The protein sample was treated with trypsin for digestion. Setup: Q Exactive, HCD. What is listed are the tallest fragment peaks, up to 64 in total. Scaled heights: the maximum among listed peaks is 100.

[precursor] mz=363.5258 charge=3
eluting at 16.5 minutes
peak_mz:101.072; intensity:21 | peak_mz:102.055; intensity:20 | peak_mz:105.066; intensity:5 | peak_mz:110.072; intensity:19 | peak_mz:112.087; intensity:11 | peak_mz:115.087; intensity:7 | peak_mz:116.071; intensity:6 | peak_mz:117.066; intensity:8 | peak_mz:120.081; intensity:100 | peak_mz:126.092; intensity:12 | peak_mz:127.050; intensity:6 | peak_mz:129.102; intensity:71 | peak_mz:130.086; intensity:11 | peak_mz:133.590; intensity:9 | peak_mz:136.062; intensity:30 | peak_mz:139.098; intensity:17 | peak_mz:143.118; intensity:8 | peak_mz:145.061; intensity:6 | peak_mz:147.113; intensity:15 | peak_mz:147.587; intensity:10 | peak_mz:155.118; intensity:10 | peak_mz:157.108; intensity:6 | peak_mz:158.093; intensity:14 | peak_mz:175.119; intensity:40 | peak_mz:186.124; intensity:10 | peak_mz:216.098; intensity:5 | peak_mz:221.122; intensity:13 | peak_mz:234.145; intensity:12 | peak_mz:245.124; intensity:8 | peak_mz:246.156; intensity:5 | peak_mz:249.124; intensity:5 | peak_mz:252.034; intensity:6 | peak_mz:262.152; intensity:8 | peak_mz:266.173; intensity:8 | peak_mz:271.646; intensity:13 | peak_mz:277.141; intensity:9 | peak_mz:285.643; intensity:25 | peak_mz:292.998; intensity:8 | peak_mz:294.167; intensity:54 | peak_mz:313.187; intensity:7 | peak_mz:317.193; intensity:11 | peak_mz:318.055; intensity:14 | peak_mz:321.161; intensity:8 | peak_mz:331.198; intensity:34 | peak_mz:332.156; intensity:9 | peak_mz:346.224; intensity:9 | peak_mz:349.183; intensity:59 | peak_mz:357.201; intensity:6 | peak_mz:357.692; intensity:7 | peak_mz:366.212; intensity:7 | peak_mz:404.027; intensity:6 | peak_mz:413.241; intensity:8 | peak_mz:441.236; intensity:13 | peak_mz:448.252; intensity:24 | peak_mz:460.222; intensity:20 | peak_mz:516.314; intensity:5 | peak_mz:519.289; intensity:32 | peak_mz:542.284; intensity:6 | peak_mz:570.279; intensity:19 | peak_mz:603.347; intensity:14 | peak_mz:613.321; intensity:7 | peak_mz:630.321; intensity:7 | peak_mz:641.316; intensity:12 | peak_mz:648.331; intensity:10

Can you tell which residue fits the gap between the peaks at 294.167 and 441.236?
Between the peaks lies a gap of 147.069, matching phenylalanine (F), for which the residue mass is 147.068.

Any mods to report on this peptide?
None to report.

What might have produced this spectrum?
RHFEAVSSR (almost certain)

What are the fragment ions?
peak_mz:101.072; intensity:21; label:? | peak_mz:102.055; intensity:20; label:immonium E | peak_mz:105.066; intensity:5; label:? | peak_mz:110.072; intensity:19; label:immonium H | peak_mz:112.087; intensity:11; label:immonium R-NH3 | peak_mz:115.087; intensity:7; label:? | peak_mz:116.071; intensity:6; label:? | peak_mz:117.066; intensity:8; label:? | peak_mz:120.081; intensity:100; label:immonium F | peak_mz:126.092; intensity:12; label:? | peak_mz:127.050; intensity:6; label:? | peak_mz:129.102; intensity:71; label:? | peak_mz:130.086; intensity:11; label:? | peak_mz:133.590; intensity:9; label:? | peak_mz:136.062; intensity:30; label:? | peak_mz:139.098; intensity:17; label:? | peak_mz:143.118; intensity:8; label:? | peak_mz:145.061; intensity:6; label:? | peak_mz:147.113; intensity:15; label:? | peak_mz:147.587; intensity:10; label:b2++ | peak_mz:155.118; intensity:10; label:? | peak_mz:157.108; intensity:6; label:y1-H2O | peak_mz:158.093; intensity:14; label:y1-NH3 | peak_mz:175.119; intensity:40; label:y1 | peak_mz:186.124; intensity:10; label:? | peak_mz:216.098; intensity:5; label:? | peak_mz:221.122; intensity:13; label:b3++ | peak_mz:234.145; intensity:12; label:? | peak_mz:245.124; intensity:8; label:y2-NH3 | peak_mz:246.156; intensity:5; label:? | peak_mz:249.124; intensity:5; label:? | peak_mz:252.034; intensity:6; label:? | peak_mz:262.152; intensity:8; label:y2 | peak_mz:266.173; intensity:8; label:a2 | peak_mz:271.646; intensity:13; label:? | peak_mz:277.141; intensity:9; label:b2-NH3 | peak_mz:285.643; intensity:25; label:b4++ | peak_mz:292.998; intensity:8; label:? | peak_mz:294.167; intensity:54; label:b2 | peak_mz:313.187; intensity:7; label:? | peak_mz:317.193; intensity:11; label:? | peak_mz:318.055; intensity:14; label:? | peak_mz:321.161; intensity:8; label:b5++ | peak_mz:331.198; intensity:34; label:? | peak_mz:332.156; intensity:9; label:y3-NH3 | peak_mz:346.224; intensity:9; label:? | peak_mz:349.183; intensity:59; label:y3 | peak_mz:357.201; intensity:6; label:? | peak_mz:357.692; intensity:7; label:? | peak_mz:366.212; intensity:7; label:? | peak_mz:404.027; intensity:6; label:? | peak_mz:413.241; intensity:8; label:a3 | peak_mz:441.236; intensity:13; label:b3 | peak_mz:448.252; intensity:24; label:y4 | peak_mz:460.222; intensity:20; label:? | peak_mz:516.314; intensity:5; label:? | peak_mz:519.289; intensity:32; label:y5 | peak_mz:542.284; intensity:6; label:a4 | peak_mz:570.279; intensity:19; label:b4 | peak_mz:603.347; intensity:14; label:? | peak_mz:613.321; intensity:7; label:a5 | peak_mz:630.321; intensity:7; label:y6-H2O | peak_mz:641.316; intensity:12; label:b5 | peak_mz:648.331; intensity:10; label:y6
Probable co-eluting peptide: KMEALGSQSGKPSK, 4+, precursor 362.70. Ions: 147.113: y1; 234.145: y2; 331.198: y3; 460.222: b4; 516.314: y5; 603.347: y6